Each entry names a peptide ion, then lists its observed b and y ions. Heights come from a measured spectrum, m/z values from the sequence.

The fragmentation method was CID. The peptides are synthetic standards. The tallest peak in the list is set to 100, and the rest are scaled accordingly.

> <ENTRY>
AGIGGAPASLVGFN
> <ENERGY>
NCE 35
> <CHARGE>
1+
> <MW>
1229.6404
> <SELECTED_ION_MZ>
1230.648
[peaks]
{427.230, 3} [b(6)+]
{436.219, 3} [y(4)+]
{524.283, 2} [b(7)+]
{549.303, 2} [y(5)+]
{595.320, 10} [b(8)+]
{636.335, 4} [y(6)+]
{682.352, 9} [b(9)+]
{707.372, 1} [y(7)+]
{795.436, 29} [b(10)+]
{804.425, 100} [y(8)+]
{875.462, 8} [y(9)+]
{894.504, 81} [b(11)+]
{932.484, 7} [y(10)+]
{951.526, 17} [b(12)+]
{989.505, 19} [y(11)+]
{1098.594, 93} [b(13)+]
{1102.589, 8} [y(12)+]
{1159.611, 3} [y(13)+]

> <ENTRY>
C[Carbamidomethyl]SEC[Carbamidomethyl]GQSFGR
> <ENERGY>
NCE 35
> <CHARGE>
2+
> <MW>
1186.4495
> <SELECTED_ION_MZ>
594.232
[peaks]
{175.119, 5} [y(1)+]
{232.140, 32} [y(2)+]
{248.070, 22} [b(2)+]
{377.113, 31} [b(3)+]
{379.209, 40} [y(3)+]
{406.179, 5} [y(7)++]
{466.241, 100} [y(4)+]
{470.701, 4} [y(8)++]
{514.217, 4} [y(9)++]
{537.143, 23} [b(4)+]
{651.321, 81} [y(6)+]
{722.223, 20} [b(6)+]
{809.255, 14} [b(7)+]
{811.352, 99} [y(7)+]
{940.394, 71} [y(8)+]
{956.324, 12} [b(8)+]
{1013.345, 9} [b(9)+]
{1027.426, 8} [y(9)+]

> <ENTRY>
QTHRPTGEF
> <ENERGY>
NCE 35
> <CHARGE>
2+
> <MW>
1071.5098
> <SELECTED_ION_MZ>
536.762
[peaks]
{166.086, 8} [y(1)+]
{230.114, 4} [b(2)+]
{352.150, 8} [y(3)+]
{367.172, 8} [b(3)+]
{422.209, 96} [y(7)++]
{453.198, 8} [y(4)+]
{454.223, 100} [b(8)++]
{472.733, 16} [y(8)++]
{523.274, 32} [b(4)+]
{550.251, 60} [y(5)+]
{706.352, 32} [y(6)+]
{843.411, 44} [y(7)+]

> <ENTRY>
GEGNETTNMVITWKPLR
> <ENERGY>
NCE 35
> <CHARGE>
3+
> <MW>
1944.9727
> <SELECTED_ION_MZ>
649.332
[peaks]
{187.071, 2} [b(2)+]
{244.093, 2} [b(3)+]
{350.219, 1} [y(5)++]
{358.136, 2} [b(4)+]
{385.256, 3} [y(3)+]
{400.742, 6} [y(6)++]
{457.285, 6} [y(7)++]
{487.178, 5} [b(5)+]
{506.819, 6} [y(8)++]
{513.351, 3} [y(4)+]
{572.339, 9} [y(9)++]
{588.226, 3} [b(6)+]
{629.360, 17} [y(10)++]
{679.884, 43} [y(11)++]
{699.430, 3} [y(5)+]
{730.408, 100} [y(12)++]
{781.369, 1} [b(14)++]
{794.929, 52} [y(13)++]
{800.478, 2} [y(6)+]
{803.317, 2} [b(8)+]
{851.951, 16} [y(14)++]
{880.462, 85} [y(15)++]
{913.562, 2} [y(7)+]
{944.983, 1} [y(16)++]
{1146.510, 1} [b(11)+]